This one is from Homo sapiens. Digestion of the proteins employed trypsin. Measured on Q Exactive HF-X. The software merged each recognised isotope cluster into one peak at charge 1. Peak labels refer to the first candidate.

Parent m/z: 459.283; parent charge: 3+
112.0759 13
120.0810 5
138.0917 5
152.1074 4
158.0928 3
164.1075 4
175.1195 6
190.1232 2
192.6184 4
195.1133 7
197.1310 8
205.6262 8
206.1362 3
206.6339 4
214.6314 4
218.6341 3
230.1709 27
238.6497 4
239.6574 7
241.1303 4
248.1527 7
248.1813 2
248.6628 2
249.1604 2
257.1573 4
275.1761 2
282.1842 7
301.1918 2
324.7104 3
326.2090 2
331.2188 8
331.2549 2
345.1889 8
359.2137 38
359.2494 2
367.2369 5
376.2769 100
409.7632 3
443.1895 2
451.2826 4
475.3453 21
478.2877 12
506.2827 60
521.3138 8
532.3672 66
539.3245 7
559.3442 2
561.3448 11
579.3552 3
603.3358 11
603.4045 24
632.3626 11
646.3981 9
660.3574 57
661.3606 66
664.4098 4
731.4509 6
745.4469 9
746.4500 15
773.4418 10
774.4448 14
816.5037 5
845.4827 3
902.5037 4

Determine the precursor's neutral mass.
It comes to 1374.827 Da, via (m/z − 1.00728) × 3.

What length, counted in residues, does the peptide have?
Number of residues: 9.

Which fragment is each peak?
y1 +K[+229.1629] = 376.28; y2 +V = 475.35; y3 +G = 532.37; y4 +A = 603.40; b1 +[+229.1629]-E = 359.21; b2 +F = 506.28; b3 +P = 603.34; b4 +G = 660.36; b5 +L = 773.44; y1-NH3 = 359.25; a1 = 331.22; a2 = 478.29; a4 = 632.36; a5 = 745.45; Imm-F = 120.08; tag ion = 230.17

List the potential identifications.
[+229.1629]-EFPGLAGVK[+229.1629]
Match probability: 99%
Lower-ranked matches: none close

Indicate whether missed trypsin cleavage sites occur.
No.

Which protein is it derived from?
Thioredoxin domain-containing protein 5 (TXNDC5, Q8NBS9), residues 367 to 375.